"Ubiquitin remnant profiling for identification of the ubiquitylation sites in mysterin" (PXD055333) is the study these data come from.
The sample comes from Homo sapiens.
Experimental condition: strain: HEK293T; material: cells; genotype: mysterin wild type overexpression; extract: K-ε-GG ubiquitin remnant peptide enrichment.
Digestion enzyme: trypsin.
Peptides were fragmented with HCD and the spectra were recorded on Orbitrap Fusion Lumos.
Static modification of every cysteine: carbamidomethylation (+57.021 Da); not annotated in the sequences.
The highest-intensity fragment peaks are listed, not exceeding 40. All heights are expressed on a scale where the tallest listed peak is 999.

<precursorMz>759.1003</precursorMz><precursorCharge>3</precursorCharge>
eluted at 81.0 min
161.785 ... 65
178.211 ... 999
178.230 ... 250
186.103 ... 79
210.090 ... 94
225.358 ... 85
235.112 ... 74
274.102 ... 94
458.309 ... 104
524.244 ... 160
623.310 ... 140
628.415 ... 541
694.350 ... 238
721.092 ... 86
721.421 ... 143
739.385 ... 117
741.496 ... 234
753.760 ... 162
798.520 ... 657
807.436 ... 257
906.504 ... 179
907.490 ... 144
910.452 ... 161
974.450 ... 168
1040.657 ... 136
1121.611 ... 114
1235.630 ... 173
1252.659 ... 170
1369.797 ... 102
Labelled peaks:
y4 458.309
y6 +GL 628.415
y7 +I 741.496
y8 +G 798.520
y9 +K[GG] 1040.657
y13 1369.797
b3 +[Acetyl]-SSG 274.102
b5 +IH 524.244
b6 +V 623.310
b7 +A 694.350
b8 +L 807.436
b9 +V 906.504
b12 +TGG 1121.611
b13 +N 1235.630
b14^2+ +K[GG] 739.385
Rank 1: [Acetyl]-SSGIHVALVTGGNK[GG]GIGLAIVR 99%
Mods: acetylation on the N-terminus and a diglycine remnant of ubiquitin on K14 | Theoretical neutral mass: 2274.2808 Da | Intensity explained: 55% | Bond coverage: 12 of 21 | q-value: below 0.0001 | Source protein: Carbonyl reductase [NADPH] 1 (CBR1, P16152) | Protein positions: 2-23 | Protein's organism: Homo sapiens